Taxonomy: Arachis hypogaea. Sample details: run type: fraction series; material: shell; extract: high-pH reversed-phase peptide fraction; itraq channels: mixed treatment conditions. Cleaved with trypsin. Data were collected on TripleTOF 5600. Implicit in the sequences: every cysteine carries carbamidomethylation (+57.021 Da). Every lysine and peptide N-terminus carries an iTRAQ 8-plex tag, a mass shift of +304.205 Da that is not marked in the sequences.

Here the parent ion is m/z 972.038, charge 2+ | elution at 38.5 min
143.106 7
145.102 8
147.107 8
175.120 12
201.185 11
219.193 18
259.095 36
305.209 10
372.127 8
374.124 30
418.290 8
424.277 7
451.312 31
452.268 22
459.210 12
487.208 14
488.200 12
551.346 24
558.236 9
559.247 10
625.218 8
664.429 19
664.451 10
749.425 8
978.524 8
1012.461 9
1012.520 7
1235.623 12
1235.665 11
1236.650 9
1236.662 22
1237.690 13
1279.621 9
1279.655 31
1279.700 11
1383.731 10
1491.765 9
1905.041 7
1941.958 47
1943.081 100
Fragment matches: 175.12: y1 +R | 1279.66: y11 | 551.35: b2 +FV | 664.43: b3 +L | 1943.08: parent
Potential peptides:
- FVLPGLPHELEMTR - tentative, 60%
Observed mass: 1942.061 Da